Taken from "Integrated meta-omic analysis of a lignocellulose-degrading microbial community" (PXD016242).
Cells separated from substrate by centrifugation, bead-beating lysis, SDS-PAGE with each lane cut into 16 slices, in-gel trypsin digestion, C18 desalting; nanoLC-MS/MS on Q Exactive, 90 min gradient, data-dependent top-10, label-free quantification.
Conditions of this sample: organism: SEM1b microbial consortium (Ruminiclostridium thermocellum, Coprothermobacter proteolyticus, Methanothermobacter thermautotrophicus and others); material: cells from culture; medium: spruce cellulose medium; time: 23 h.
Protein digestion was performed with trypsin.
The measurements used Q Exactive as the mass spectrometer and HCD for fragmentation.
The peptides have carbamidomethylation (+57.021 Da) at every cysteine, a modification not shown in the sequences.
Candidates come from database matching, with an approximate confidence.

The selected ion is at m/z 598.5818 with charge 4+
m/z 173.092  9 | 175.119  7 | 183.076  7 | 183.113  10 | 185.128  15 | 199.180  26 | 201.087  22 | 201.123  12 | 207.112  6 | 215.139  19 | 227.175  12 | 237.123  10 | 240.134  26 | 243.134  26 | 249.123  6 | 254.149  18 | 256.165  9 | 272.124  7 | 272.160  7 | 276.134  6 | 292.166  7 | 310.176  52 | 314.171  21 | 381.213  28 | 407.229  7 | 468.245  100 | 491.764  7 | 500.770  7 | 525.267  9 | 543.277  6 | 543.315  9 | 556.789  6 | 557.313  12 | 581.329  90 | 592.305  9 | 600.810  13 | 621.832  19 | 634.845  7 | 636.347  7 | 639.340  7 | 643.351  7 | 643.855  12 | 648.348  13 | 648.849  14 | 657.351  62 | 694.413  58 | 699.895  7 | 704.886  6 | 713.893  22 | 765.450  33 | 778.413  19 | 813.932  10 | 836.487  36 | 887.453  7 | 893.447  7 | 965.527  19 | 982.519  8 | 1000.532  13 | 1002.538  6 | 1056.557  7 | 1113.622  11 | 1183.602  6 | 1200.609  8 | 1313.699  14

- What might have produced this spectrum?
  #1 EKGIDKDTLIEAIEAALISAYK - confident

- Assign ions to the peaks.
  {"468.245": "y4", "581.329": "y5", "657.351": "b12^2", "694.413": "y6", "310.176": "y2", "836.487": "y8", "765.450": "y7", "381.213": "y3", "243.134": "int(IE)", "240.134": "b2-18", "199.180": "int(LI-28)", "713.893": "b13^2", "201.087": "int(EA)", "314.171": "int(IEA)", "215.139": "int(TL)", "778.413": "b14^2", "965.527": "y9", "621.832": "b11^2", "254.149": "int(ISA-18)", "185.128": "int(AI)", "1313.699": "b12", "648.849": "b12-18^2+i", "1000.532": "b9", "648.348": "b12-18^2", "227.175": "int(LI)", "557.313": "b10^2", "201.123": "int(IS)", "1113.622": "b10", "183.113": "int(IS-18)", "813.932": "b15^2", "525.267": "b5-18", "173.092": "int(EA-28)", "256.165": "int(AAL)", "292.166": "y2-18", "491.764": "b9-18^2", "272.124": "int(EAA)", "887.453": "b8", "272.160": "int(ISA)", "500.770": "b9^2", "183.076": "int(EA-18)", "543.277": "b5", "704.886": "b13-18^2"}

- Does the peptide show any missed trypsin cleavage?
  2, C-terminal to K2 and K6.

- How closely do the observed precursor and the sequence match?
  The calculated m/z is 598.5809, so the error is +1.5 ppm.